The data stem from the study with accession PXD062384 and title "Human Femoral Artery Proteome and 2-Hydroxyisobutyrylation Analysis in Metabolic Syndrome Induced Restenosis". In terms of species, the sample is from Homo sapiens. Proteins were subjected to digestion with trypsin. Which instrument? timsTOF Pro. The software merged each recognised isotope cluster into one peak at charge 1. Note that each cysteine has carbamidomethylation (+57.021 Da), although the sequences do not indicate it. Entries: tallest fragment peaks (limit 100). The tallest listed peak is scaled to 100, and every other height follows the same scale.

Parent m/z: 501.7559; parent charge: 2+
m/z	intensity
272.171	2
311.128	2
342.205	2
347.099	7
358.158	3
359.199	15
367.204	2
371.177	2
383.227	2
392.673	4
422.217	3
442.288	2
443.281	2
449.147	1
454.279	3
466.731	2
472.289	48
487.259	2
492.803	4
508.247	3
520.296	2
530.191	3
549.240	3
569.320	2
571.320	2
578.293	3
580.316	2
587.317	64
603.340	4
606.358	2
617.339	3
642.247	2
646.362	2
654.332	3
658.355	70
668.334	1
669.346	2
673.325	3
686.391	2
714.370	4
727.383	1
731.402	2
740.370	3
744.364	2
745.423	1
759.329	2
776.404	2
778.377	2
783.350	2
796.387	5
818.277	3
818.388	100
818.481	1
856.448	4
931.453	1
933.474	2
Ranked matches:
- ALCADLSPR [secure]
Modified residues: only the fixed ones
Error: +0.8 ppm
Bonds covered: 7 of 8
Source protein: Xaa-Pro aminopeptidase 1 (XPNPEP1, Q9NQW7)
Position in protein: 277-285
Neutral mass: 1001.497 Da
Peak assignments:
y7: 818.388
y6: 658.355
y5: 587.317
y4: 472.289
y3: 359.199
y4-H2O: 454.279
y2: 272.171
y8: 931.453